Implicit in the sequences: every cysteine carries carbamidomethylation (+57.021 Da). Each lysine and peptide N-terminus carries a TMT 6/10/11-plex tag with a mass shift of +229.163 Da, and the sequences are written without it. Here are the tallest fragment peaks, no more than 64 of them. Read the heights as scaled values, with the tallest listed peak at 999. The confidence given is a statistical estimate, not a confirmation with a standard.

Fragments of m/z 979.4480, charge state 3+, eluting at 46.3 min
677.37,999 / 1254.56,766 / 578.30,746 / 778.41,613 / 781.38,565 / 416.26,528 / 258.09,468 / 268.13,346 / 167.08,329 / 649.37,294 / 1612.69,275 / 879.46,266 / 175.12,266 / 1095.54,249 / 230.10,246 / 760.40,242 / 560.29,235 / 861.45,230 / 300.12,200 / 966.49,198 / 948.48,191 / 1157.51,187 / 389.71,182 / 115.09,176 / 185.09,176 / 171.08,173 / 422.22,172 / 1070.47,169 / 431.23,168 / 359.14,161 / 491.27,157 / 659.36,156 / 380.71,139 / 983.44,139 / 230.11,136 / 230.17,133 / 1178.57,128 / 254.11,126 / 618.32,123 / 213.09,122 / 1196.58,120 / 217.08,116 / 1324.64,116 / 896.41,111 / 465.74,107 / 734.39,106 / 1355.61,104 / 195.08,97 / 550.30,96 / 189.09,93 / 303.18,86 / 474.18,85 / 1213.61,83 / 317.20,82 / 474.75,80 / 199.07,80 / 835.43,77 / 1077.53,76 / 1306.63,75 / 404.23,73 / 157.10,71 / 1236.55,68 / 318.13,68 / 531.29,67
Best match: SSSSVTTSETQPCTPSSSDYSDLQR (prob. 99%)
Mods: only the fixed ones; Elemental formula: C115[13C]4H191N32[15N]O51S; Monoisotopic mass: 2935.3192 Da; Precursor mass error: +1.0 ppm; Matched intensity: 85%; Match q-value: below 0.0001; Taxon: Homo sapiens; Precursor neutral mass: 2935.322 Da
Annotation: 157.10 internal PS-CO, 167.08 internal PS-H2O, 171.08 internal TS-H2O, 175.12 y1, 185.09 internal PS, 189.09 internal TS, 199.07 internal SE-H2O, 217.08 internal SE, 230.10 internal PC-CO, 230.11 internal TQ, 230.17 whole tag, 258.09 internal PC, 300.12 internal TSE-H2O, 303.18 y2, 317.20 b1, 318.13 internal TSE, 359.14 internal PCT, 404.23 b2, 416.26 y3, 474.18 internal PSSSD, 491.27 b3, 531.29 y4, 550.30 a4, 560.29 b4-H2O, 578.30 b4, 618.32 y5, 649.37 a5, 659.36 b5-H2O, 677.37 b5, 760.40 b6-H2O, 778.41 b6, 781.38 y6, 861.45 b7-H2O, 879.46 b7, 896.41 y7, 948.48 b8-H2O, 966.49 b8, 983.44 y8, 1070.47 y9, 1077.53 b9-H2O, 1095.54 b9, 1157.51 y10, 1178.57 b10-H2O, 1196.58 b10, 1236.55 y11-H2O, 1254.56 y11, 1306.63 b11-H2O, 1324.64 b11, 1355.61 y12, 1612.69 y14

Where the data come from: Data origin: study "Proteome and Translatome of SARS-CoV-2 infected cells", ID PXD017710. The sample was sourced from Homo sapiens. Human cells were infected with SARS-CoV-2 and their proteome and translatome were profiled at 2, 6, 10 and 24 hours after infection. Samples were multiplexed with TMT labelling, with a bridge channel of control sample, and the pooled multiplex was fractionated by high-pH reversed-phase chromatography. Sample details: run type: fraction series; material: cells; fraction: 2. The peptides come from proteins digested with trypsin. Instrument: Q Exactive HF; fragmentation: HCD.